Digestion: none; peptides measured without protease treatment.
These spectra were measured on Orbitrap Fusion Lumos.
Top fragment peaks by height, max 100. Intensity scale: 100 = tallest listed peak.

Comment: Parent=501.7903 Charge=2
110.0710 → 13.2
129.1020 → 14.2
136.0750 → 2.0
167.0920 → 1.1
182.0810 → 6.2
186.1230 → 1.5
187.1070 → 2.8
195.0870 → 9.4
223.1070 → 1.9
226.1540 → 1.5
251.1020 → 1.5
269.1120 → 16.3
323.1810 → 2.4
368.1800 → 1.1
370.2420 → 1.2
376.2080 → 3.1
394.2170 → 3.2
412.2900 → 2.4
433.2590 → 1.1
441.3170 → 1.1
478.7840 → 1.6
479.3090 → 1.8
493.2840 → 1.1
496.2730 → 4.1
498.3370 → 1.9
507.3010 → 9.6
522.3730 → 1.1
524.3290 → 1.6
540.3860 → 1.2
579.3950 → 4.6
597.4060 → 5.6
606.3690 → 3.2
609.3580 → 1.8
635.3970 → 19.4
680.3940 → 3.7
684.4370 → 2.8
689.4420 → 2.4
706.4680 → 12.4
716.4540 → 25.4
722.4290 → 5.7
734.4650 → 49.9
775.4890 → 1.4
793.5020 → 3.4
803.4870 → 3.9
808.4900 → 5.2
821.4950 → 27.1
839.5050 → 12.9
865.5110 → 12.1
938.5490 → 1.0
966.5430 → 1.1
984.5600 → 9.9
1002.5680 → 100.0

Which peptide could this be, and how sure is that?
HGKAIKVSY (confident, 99%)

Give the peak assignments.
182.0810 (y1 +Y), 269.1120 (y2 +S), 368.1800 (y3 +V), 496.2730 (y4 +K), 609.3580 (y5 +I), 680.3940 (y6 +A), 808.4900 (y7 +K), 865.5110 (y8 +G), 433.2590 (y8++), 195.0870 (b2 +HG), 323.1810 (b3 +K), 394.2170 (b4 +A), 507.3010 (b5 +I), 635.3970 (b6 +K), 734.4650 (b7 +V), 821.4950 (b8 +S), 251.1020 (y2-H2O), 376.2080 (b4-H2O), 716.4540 (b7-H2O), 803.4870 (b8-H2O), 167.0920 (a2), 479.3090 (a5), 706.4680 (a7), 793.5020 (a8), 1002.5680 (parent), 186.1230 (int GK), 187.1070 (int VS), 370.2420 (int GKAI), 412.2900 (int AIKV), 441.3170 (int KAIK), 110.0710 (immonium H), 136.0750 (immonium Y)

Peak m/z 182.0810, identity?
The ion observed at m/z 182.0810 is y1. It represents the last residue (Y), charge 1+.

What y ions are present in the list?
y1, y2, y3, y4, y5, y6, y7 and y8.